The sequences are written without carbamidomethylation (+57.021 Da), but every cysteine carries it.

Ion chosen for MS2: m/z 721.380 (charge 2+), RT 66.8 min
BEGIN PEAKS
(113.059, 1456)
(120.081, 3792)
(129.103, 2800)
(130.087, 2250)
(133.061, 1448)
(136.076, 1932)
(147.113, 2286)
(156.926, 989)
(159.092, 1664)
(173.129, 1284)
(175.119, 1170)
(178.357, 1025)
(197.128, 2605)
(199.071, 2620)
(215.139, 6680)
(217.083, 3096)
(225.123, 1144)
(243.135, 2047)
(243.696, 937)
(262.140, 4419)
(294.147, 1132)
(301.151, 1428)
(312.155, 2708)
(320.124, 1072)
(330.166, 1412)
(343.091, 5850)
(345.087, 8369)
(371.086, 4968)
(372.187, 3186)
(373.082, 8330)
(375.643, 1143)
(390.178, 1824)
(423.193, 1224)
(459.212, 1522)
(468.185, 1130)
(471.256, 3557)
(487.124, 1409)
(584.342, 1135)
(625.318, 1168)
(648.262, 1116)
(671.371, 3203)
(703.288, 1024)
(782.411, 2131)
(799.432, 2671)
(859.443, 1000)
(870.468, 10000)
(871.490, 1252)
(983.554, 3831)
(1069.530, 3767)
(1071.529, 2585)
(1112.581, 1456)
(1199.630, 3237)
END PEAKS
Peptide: ELSEIAQSIVAN[Ammonia-loss]GK
Conf.: 0.75
Peak assignments:
BEGIN PEAKS
(113.059, 1456) [?]
(120.081, 3792) [?]
(129.103, 2800) [y1-18]
(130.087, 2250) [y1-17]
(133.061, 1448) [?]
(136.076, 1932) [?]
(147.113, 2286) [y1]
(156.926, 989) [?]
(159.092, 1664) [?]
(173.129, 1284) [?]
(175.119, 1170) [?]
(178.357, 1025) [?]
(197.128, 2605) [?]
(199.071, 2620) [int SE-18]
(215.139, 6680) [a2]
(217.083, 3096) [int SE]
(225.123, 1144) [b2-18]
(243.135, 2047) [b2]
(243.696, 937) [?]
(262.140, 4419) [?]
(294.147, 1132) [?]
(301.151, 1428) [y3]
(312.155, 2708) [b3-18]
(320.124, 1072) [?]
(330.166, 1412) [b3]
(343.091, 5850) [?]
(345.087, 8369) [?]
(371.086, 4968) [?]
(372.187, 3186) [y4]
(373.082, 8330) [?]
(375.643, 1143) [?]
(390.178, 1824) [?]
(423.193, 1224) [?]
(459.212, 1522) [b4]
(468.185, 1130) [?]
(471.256, 3557) [y5]
(487.124, 1409) [?]
(584.342, 1135) [y6]
(625.318, 1168) [b6-18]
(648.262, 1116) [?]
(671.371, 3203) [y7]
(703.288, 1024) [?]
(782.411, 2131) [y8-17]
(799.432, 2671) [y8]
(859.443, 1000) [?]
(870.468, 10000) [y9]
(871.490, 1252) [?]
(983.554, 3831) [y10]
(1069.530, 3767) [?]
(1071.529, 2585) [?]
(1112.581, 1456) [?]
(1199.630, 3237) [y12]
END PEAKS

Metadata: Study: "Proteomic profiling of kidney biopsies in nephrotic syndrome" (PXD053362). Sample source (organism): Homo sapiens. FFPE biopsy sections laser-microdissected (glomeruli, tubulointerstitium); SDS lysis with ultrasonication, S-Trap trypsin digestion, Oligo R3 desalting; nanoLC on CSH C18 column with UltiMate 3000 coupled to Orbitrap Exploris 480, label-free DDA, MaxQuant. Sample details: material: laser-microdissected kidney biopsy tissue (FFPE); clinical group: idiopathic nephrotic syndrome. Digested with trypsin. Data were collected with HCD fragmentation on Orbitrap Exploris 480.